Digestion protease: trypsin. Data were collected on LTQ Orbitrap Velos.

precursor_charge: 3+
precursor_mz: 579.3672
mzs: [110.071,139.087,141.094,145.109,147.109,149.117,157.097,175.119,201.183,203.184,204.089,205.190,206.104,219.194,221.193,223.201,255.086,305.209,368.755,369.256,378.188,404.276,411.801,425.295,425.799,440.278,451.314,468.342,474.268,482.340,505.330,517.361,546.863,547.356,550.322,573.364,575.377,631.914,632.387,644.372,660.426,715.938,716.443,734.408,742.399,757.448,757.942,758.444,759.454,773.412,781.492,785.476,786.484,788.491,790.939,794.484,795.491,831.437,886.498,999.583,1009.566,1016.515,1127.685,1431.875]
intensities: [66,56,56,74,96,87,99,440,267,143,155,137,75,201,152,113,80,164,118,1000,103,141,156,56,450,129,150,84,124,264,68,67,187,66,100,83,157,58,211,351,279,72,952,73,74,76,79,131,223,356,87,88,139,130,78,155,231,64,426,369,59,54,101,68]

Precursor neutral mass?
It comes to 1735.080 Da, via (m/z − 1.00728) × 3.

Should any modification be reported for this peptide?
Yes. What should be reported: an iTRAQ 8-plex tag on the N-terminus, an iTRAQ 8-plex tag on K1 and deamidation on Q4.

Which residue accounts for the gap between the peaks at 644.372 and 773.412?
Observed 129.040, residue mass 129.043, matched to glutamine (Q) with deamidation.

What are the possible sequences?
[+304.2054]-K[+304.2054]ILQ[+0.9840]GIGIER (firm)

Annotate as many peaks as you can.
175.119 is y1, 305.209 is cleaved tag, 369.256 is b1^2+, 425.799 is b2^2+, 474.268 is y4, 482.340 is b3^2+, 546.863 is b4^2+, 573.364 is p-18^3+, 575.377 is b5^2+, 631.914 is b6^2+, 644.372 is y6, 660.426 is b7^2+, 773.412 is y7, 781.492 is b9^2+, 886.498 is y8, 999.583 is y9

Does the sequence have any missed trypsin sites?
Yes, 1: after K1.

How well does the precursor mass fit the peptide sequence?
The calculated m/z comes out at 579.3679, for an error of -1.1 ppm.

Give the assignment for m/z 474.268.
Identity of m/z 474.268: y4 - the last 4 residues (GIER), charge 1+.

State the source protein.
Large ribosomal subunit protein bL19c (rpl19, A0T0C7), residues 68 to 77.